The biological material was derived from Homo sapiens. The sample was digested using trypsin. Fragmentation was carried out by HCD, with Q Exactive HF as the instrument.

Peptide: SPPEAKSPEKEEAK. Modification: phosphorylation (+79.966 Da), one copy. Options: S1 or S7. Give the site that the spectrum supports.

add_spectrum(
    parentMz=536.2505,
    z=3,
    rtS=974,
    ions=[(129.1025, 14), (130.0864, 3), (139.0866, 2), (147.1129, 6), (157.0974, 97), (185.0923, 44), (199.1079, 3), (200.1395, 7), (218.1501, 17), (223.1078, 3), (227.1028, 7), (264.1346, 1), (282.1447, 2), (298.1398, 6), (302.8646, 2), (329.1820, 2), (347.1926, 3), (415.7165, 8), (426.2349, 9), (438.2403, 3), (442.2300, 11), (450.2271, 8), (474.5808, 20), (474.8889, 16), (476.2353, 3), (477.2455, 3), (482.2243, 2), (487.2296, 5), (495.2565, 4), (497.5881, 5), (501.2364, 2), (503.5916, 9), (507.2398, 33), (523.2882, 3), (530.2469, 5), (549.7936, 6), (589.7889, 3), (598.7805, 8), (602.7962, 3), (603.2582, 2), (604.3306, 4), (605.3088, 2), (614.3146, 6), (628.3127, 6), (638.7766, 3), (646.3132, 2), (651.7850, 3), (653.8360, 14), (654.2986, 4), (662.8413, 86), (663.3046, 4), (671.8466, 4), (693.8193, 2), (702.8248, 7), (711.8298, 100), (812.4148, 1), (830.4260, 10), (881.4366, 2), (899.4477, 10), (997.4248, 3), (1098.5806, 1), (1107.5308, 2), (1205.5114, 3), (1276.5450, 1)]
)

S7 carries the modification: SPPEAKS[Phospho]PEKEEAK. Putting the modification on S7 matches b2 at 185.0923, y10^2+ at 598.7805 and y12^2+ at 711.8298; putting it on S1 does not.

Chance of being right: 99%
Marked peaks: 129.10 y1-18, 130.09 y1-17, 147.11 y1, 157.10 a2, 185.09 b2, 199.11 int. PE-28, 200.14 y2-18, 218.15 y2, 227.10 int. PE, 264.13 b3-18, 282.14 b3, 298.14 int. PEA, 329.18 y3-18, 347.19 y3, 415.72 y7^2+, 426.23 int. PEAK, 450.23 y8-98^2+, 474.89 y12^3+, 476.24 y4, 482.22 b5, 503.59 parent-98^3+, 507.24 y13^3+, 523.29 int. PPEAK, 530.25 parent-18^3+, 549.79 y10-98^2+, 598.78 y10^2+, 604.33 y5, 614.31 y11-98^2+, 646.31 b12-98^2+, 654.30 y11-18^2+, 662.84 y12-98^2+, 663.30 y11^2+, 702.82 y12-18^2+, 711.83 y12^2+, 812.41 y7-18, 830.43 y7, 899.45 y8-98, 997.42 y8, 1098.58 y10-98